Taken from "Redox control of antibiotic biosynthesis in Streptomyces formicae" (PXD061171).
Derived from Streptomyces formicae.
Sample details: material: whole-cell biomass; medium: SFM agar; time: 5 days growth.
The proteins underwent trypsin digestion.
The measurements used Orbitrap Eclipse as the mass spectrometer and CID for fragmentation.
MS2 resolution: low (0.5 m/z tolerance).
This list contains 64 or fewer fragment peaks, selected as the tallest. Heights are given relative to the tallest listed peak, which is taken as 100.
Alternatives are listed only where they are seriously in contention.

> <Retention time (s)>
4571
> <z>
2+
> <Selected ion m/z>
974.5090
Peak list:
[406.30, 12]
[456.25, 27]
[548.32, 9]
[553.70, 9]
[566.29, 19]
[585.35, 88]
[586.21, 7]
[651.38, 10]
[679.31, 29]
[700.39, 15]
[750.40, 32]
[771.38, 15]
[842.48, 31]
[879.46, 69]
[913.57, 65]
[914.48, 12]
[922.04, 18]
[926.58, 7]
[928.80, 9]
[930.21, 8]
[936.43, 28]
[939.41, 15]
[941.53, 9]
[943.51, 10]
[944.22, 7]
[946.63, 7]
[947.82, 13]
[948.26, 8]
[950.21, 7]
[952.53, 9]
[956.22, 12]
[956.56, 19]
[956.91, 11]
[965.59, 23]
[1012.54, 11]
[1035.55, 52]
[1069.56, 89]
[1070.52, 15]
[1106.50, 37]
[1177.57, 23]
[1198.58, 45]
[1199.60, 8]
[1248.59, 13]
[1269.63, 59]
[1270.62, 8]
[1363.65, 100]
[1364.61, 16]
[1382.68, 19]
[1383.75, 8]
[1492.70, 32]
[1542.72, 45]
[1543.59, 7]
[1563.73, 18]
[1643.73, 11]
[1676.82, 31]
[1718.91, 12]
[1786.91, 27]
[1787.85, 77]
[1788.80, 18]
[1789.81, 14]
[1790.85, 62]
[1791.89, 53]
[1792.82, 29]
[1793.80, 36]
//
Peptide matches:
1) [TMTpro]-TC[Carbamidomethyl]LAEGVAAADEALPR (confident)
PTMs: a TMTpro tag on the N-terminus and carbamidomethylation on C2; Elemental formula: C76[13C]7H139N21[15N]2O28S; Bond coverage: 14 of 15; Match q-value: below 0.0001; Source protein: Enoyl-CoA hydratase (KY5_4557c, A0A291QDP7); Protein positions: 230-245; Species: Streptomyces formicae; Neutral mass: 1947.003 Da; Residues whose order the peaks leave open: P15-R16
Assignments: y4 456.25; y5 585.35; y6 700.39; y7 771.38; y8 842.48; y9 913.57; y10 1012.54; y11 1069.56; y12 1198.58; y13 1269.63; y14 1382.68; y15 1542.72; b1 406.30; b2 566.29; b3 679.31; b4 750.40; b5 879.46; b6 936.43; b7 1035.55; b8 1106.50; b9 1177.57; b10 1248.59; b11 1363.65; b12 1492.70; b13 1563.73; b14 1676.82; b2-H2O 548.32; a3 651.38; p-H2O++ 965.59; y5 iso1 586.21; y9 iso1 914.48; y11 iso1 1070.52; y12 iso1 1199.60; y13 iso1 1270.62; b11 iso1 1364.61; y14 iso1 1383.75; y15 iso1 1543.59